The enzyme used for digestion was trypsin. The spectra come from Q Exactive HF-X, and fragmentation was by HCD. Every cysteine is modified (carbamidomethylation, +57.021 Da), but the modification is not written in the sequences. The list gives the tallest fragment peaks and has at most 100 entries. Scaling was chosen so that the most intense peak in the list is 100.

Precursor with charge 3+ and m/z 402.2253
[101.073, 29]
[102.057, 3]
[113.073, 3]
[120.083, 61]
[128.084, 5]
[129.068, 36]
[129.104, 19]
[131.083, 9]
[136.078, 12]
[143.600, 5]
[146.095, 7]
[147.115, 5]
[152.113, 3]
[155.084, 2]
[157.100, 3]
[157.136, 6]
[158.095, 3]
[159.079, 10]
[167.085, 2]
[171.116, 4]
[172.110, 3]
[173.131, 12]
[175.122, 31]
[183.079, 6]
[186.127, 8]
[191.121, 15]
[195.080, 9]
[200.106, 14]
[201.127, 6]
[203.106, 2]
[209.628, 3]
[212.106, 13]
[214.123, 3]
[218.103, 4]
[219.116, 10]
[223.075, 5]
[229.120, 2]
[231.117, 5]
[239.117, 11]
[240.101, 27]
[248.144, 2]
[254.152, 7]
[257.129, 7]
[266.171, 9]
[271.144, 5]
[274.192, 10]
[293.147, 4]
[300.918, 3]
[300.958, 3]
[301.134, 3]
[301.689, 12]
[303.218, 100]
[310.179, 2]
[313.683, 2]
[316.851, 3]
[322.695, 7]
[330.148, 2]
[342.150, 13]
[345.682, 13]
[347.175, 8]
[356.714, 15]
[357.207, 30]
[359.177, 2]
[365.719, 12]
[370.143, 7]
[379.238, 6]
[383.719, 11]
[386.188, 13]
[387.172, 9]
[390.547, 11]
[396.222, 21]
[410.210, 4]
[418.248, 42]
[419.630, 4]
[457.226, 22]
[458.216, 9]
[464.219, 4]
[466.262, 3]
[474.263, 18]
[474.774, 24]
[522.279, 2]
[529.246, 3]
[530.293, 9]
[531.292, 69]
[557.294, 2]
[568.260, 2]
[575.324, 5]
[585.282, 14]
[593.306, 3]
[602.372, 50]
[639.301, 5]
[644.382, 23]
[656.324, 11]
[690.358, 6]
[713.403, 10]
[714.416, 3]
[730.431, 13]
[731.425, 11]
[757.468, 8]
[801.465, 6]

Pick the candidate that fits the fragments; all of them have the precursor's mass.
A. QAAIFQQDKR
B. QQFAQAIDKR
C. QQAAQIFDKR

(B)

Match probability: 0.99
Ion assignments: 303.218 y2, 120.083 immonium F, 602.372 y5, 418.248 y3, 175.122 y1, 357.207 y6-NH3^2+, 101.073 a1, 240.101 b2-NH3, 474.774 y8^2+, 457.226 b4-H2O, 396.222 parent-H2O^3+, 191.121 internal FA-CO, 356.714 y6-H2O^2+, 585.282 b5-H2O, 200.106 internal AQ, 386.188 b3-H2O, 730.431 y6, 301.689 y5^2+, 365.719 y6^2+, 239.117 b2-H2O, 656.324 b6-H2O, 713.403 y6-NH3, 219.116 internal FA, 530.293 y9-NH3^2+, 387.172 b3-NH3, 266.171 y4^2+, 347.175 internal QFA, 257.129 b2, 801.465 y7, 201.127 internal ID-CO, 143.600 y2-NH3^2+, 271.144 internal AQA, 152.113 y2^2+, 209.628 y3^2+, 316.851 y8^3+, 158.095 y1-NH3, 466.262 y8-NH3^2+, 172.110 internal AQ-CO, 229.120 internal ID